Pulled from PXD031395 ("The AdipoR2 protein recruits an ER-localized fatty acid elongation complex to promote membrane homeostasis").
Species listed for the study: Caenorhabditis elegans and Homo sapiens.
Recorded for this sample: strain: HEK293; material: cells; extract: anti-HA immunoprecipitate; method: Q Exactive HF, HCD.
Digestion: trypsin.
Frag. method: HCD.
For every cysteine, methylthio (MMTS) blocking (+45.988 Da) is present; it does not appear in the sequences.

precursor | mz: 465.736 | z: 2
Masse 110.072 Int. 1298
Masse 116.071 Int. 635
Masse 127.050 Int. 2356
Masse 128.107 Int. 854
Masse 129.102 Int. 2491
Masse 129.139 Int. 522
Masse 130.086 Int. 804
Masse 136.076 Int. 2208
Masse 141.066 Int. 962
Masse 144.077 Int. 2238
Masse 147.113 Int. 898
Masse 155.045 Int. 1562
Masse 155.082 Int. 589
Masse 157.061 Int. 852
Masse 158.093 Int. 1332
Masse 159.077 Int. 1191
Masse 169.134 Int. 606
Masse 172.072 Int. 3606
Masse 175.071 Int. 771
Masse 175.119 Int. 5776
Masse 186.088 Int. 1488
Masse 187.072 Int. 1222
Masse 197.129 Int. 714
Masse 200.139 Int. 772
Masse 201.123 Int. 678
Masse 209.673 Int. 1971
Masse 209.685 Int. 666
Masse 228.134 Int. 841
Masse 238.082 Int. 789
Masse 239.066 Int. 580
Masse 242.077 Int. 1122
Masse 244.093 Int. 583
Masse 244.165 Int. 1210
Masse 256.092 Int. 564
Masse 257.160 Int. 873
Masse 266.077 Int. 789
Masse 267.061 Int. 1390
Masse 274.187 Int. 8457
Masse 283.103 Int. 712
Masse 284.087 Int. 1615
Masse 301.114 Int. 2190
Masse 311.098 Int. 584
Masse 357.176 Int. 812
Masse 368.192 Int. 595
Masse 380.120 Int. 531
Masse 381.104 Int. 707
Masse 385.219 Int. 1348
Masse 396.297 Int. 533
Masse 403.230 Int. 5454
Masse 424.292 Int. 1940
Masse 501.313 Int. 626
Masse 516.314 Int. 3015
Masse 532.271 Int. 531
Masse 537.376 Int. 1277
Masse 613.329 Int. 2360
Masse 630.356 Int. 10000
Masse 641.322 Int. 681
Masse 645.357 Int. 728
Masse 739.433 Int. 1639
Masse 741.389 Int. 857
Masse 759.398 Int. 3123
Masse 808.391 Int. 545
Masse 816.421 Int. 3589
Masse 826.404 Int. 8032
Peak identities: a_2+ at 144.08; b_2-NH3+ at 155.05; y_1-NH3+ at 158.09; GE-CO internal at 159.08; b_2+ at 172.07; y_1+ at 175.12; GE internal at 187.07; NL-CO internal at 200.14; NL internal at 228.13; EN internal at 244.09; y_2-NH3+ at 257.16; y_2+ at 274.19; b_3-H2O+ at 283.10; b_3-NH3+ at 284.09; b_3+ at 301.11; ENL internal at 357.18; y_3-H2O+ at 385.22; y_3+ at 403.23; y_4+ at 516.31; y_5-NH3+ at 613.33; y_5+ at 630.36; y_6-H2O+ at 741.39; y_6+ at 759.40; y_7+ at 816.42
Best hit: NGENLEVR (confidence 0.99)
PTMs: none
Formula: C37H63N13O15
Calculated monoisotopic mass: 929.4567 Da
Share of listed intensity explained: 58%
Backbone bonds with an ion: 7 of 7
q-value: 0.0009
Protein match: Transcobalamin-1 (TCN1, P20061)
Position in protein: 422-429
Taxon: Homo sapiens